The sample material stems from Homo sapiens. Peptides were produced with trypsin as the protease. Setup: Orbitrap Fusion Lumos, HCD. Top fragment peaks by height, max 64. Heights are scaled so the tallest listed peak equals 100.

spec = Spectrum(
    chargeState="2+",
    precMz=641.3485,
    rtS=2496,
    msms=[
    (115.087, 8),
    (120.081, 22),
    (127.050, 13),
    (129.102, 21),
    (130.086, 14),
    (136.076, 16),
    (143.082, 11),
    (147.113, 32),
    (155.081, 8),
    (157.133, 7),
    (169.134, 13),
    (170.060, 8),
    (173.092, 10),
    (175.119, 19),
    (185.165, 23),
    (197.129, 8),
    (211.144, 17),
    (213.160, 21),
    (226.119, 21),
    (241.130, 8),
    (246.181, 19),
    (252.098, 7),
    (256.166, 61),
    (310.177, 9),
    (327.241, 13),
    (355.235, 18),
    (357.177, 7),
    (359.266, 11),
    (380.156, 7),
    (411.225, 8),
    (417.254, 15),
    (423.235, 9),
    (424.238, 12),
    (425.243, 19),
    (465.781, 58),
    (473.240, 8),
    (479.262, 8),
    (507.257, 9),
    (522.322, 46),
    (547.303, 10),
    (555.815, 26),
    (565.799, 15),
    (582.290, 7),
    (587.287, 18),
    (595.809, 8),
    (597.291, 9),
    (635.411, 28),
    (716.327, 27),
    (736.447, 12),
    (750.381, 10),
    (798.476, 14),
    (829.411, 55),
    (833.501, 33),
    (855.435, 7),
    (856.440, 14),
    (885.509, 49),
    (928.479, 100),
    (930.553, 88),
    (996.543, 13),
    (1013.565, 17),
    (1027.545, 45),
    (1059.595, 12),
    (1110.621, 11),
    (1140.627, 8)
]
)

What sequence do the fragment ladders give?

The precursor ion (m/z 641.3485, charge 2+) has a neutral mass of 1280.682 Da.

We read the y series from the C-terminus, starting from water plus a proton (19.018):
y1 147.113: +128.095 = K
y2 246.181: +99.068 = V
y3 359.266: +113.085 = L/I
y5 635.411: +276.145 = maybe L/I + Y; order not shown
y6 798.476: +163.065 = Y
y7 885.509: +87.033 = S
y8 1013.565: +128.056 = Q
y9 1110.621: +97.056 = P
Final y -> MH+: 171.07 = N with the terminal +57.02

Sequence with mass gaps: (+57.02)-NPQSY(276.145 Da)LVK. I and L are not distinguished.

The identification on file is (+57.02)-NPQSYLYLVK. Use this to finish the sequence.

LY weighs 276.147, for the gap of 276.145.
Whole peptide: calculated 1280.676 Da, measured 1280.682.

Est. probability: 85%
Labelled peaks: 129.102: y1-H2O | 130.086: y1-NH3 | 136.076: Y immonium | 147.113: y1 | 241.130: a2 | 246.181: y2 | 252.098: b2-NH3 | 359.266: y3 | 380.156: b3-NH3 | 547.303: y9-NH3^2+ | 555.815: y9^2+ | 635.411: y5 | 798.476: y6 | 885.509: y7 | 996.543: y8-NH3 | 1013.565: y8 | 1110.621: y9